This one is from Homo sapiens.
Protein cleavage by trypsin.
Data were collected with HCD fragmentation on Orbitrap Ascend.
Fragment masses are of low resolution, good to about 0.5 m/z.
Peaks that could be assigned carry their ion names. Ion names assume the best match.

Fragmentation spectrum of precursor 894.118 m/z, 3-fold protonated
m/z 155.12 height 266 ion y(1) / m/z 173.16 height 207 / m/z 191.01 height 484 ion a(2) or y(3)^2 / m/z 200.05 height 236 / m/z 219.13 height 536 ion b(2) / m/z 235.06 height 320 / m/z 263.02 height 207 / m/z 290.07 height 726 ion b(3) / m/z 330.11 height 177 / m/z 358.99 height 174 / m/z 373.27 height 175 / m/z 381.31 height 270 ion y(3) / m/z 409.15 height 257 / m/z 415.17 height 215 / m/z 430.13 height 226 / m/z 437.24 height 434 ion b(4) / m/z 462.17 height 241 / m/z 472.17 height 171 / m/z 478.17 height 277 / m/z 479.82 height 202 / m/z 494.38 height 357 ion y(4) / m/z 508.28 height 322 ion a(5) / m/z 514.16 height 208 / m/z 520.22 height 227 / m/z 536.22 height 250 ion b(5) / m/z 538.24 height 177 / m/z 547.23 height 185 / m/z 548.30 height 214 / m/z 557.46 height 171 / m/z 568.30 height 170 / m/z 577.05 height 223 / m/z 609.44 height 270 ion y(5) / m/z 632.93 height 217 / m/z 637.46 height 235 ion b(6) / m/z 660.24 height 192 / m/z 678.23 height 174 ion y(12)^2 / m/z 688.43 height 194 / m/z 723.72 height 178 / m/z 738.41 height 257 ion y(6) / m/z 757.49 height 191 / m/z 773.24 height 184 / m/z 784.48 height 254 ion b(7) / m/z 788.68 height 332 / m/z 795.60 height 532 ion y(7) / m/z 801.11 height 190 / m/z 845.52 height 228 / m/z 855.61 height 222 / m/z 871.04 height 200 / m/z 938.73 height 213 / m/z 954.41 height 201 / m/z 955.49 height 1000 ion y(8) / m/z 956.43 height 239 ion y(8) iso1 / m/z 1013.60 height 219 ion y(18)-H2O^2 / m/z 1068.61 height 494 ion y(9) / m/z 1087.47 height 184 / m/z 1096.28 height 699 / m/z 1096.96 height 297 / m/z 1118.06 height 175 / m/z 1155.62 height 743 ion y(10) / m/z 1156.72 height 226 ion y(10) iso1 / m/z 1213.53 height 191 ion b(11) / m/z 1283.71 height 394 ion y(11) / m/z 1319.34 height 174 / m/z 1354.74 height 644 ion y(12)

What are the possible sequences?
1) AFAFVTFADDQIAQSLC[Carbamidomethyl]GEDLIIK[Label:13C(6)15N(2)] | 0.99

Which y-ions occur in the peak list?
y1, y3, y4, y5, y6, y7, y8, y9, y10, y11 and y12.

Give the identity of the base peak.
The ion y(8) accounts for m/z 955.49: the last 8 residues (CGEDLIIK), charge 1+.

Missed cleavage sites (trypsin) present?
Zero missed sites.

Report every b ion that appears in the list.
b2, b3, b4, b5, b6, b7 and b11.